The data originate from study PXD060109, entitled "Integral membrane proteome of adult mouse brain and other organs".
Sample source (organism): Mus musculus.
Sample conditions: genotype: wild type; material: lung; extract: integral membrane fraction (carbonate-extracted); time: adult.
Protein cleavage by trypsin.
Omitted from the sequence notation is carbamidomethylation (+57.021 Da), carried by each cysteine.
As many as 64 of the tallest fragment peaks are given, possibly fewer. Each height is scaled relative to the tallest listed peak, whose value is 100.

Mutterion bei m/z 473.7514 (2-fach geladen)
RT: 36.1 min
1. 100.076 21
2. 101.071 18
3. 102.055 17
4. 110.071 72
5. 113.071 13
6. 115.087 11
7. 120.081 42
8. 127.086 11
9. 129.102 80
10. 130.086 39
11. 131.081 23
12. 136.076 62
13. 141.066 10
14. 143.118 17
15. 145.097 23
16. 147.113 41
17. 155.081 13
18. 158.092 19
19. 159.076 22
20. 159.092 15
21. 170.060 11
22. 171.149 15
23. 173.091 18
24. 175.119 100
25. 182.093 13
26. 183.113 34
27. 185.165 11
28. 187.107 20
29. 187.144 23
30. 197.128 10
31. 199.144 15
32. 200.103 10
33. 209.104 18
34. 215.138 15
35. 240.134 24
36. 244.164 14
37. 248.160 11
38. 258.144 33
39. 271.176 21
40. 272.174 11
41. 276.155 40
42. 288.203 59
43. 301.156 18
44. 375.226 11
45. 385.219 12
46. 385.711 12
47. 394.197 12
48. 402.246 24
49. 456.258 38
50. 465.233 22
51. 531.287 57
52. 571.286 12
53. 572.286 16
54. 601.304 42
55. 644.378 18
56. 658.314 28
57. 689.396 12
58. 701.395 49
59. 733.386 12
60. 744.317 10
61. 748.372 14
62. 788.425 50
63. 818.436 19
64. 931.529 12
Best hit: ASSGLEQVR
Assignment confidence: 0.99
Elemental formula: C38H67N13O15
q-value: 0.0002
Organism: Mus musculus
Measured neutral mass: 945.488 Da
Peak annotations: imm. Q 101.071 | imm. E 102.055 | a2 131.081 | b2-18 141.066 | y1-17 158.092 | b2 159.076 | y1 175.119 | SGL-18 internal 240.134 | SGL internal 258.144 | y3-17 385.219 | y7-18^2 385.711 | y3 402.246 | precursor-17^2 465.233 | y4 531.287 | y5 644.378 | y6 701.395 | y7 788.425